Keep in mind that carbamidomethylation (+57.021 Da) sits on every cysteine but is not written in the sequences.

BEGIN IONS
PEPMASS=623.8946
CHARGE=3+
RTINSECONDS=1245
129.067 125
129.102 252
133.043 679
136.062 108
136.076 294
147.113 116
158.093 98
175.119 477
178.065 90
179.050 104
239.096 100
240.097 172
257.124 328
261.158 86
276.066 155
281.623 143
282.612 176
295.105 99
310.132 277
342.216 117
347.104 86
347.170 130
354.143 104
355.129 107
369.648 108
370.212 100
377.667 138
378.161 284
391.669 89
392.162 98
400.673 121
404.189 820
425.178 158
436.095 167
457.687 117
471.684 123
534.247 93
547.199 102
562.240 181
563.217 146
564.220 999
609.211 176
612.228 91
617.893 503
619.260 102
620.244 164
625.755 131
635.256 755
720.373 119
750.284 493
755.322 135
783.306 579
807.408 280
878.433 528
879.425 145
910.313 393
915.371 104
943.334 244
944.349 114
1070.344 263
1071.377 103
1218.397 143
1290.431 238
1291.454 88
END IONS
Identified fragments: 175.12 is y1, 347.17 is y3, 404.19 is y4, 564.22 is y5, 282.61 is y5++, 635.26 is y6, 750.28 is y7, 910.31 is y8, 1070.34 is y9, 1290.43 is y11, 257.12 is b2, 400.67 is b7++, 158.09 is y1-NH3, 240.10 is b2-NH3, 354.14 is b3-H2O, 355.13 is b3-NH3, 425.18 is b4-H2O, 562.24 is b5-H2O, 563.22 is b5-NH3, 281.62 is b5-H2O++, 619.26 is b6-H2O, 620.24 is b6-NH3, 310.13 is b6-H2O++, 783.31 is b7-NH3, 391.67 is b7-H2O++, 943.33 is b8-NH3, 471.68 is b8-H2O++, 1218.40 is b10-NH3, 609.21 is b10-H2O++, 617.89 is precursor-H2O+++, 276.07 is internal CD, 347.10 is internal CDA, 436.10 is internal CCD, 133.04 is immonium C(cam), 136.08 is immonium Y
Ranking:
- QQDAHGYCCDACGGDR: 99%
PTMs: only the fixed ones | Monoisotopic mass: 1868.6625 Da | Matched intensity: 71% | Cleavages seen: 10 of 15 | Measured neutral mass: 1868.662 Da

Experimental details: Origin (species): Giardia lamblia ATCC 50803. Conditions of this sample: material: trophozoite cells; medium: TYI-S-33; strain: WB-C6; genotype: parental, metronidazole sensitive. The sample was digested using trypsin. The spectra come from Q Exactive Plus, and fragmentation was by HCD.